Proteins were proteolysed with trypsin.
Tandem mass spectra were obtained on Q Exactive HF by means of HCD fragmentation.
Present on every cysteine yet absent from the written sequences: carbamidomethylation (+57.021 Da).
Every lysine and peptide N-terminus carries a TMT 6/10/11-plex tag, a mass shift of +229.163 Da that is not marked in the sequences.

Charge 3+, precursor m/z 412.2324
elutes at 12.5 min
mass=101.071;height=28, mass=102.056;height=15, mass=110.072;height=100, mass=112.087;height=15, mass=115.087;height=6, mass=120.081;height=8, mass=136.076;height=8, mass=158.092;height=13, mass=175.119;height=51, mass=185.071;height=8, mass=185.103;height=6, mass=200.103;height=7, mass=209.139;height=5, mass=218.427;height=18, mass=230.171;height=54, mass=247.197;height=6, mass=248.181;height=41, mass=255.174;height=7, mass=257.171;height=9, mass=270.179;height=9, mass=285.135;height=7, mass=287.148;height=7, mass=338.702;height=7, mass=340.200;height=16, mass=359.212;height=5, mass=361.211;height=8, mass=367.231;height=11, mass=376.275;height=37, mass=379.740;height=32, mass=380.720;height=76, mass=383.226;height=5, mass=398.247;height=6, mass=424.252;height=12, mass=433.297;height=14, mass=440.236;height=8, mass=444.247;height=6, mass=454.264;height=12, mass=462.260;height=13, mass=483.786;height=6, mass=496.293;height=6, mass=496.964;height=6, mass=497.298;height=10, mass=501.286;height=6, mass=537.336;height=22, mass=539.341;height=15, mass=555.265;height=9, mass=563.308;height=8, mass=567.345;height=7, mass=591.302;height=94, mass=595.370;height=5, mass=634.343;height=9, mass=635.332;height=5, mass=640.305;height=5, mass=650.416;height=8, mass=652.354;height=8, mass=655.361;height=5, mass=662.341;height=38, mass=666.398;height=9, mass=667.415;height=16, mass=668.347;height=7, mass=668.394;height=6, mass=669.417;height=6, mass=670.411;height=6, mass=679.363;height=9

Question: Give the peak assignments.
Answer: 175.119: y1, 185.103: y3^2, 440.236: y4, 555.265: y5, 668.347: y6, 367.231: b1, 454.264: b2, 567.345: b3, 158.092: y1-17, 110.072: Imm-H, 112.087: Imm-R-17, 230.171: intact tag

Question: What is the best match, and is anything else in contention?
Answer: HSILDAHGR, confident

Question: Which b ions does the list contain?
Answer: b1, b2 and b3.